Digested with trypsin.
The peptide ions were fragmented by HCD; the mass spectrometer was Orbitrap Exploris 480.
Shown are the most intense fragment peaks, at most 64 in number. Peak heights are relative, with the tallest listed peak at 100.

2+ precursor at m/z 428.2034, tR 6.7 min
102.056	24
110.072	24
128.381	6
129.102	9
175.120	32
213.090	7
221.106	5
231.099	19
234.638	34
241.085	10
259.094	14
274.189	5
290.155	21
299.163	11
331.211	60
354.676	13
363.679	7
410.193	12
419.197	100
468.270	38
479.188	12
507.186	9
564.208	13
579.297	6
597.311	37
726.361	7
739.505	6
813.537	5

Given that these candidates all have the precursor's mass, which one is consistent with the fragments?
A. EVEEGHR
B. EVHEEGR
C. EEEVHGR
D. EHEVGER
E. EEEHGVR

Candidate E.

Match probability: 99%
Ions assigned: a(1) 102.056, Imm-H 110.072, y(1) 175.120, a(2) 231.099, y(4)^2+ 234.638, b(2)-H2O 241.085, b(2) 259.094, y(2) 274.189, y(5)-H2O^2+ 290.155, y(5)^2+ 299.163, y(3) 331.211, y(6)-H2O^2+ 354.676, y(6)^2+ 363.679, precursor-H2O^2+ 419.197, y(4) 468.270, b(4)-H2O 507.186, b(5)-H2O 564.208, y(5)-H2O 579.297, y(5) 597.311, y(6) 726.361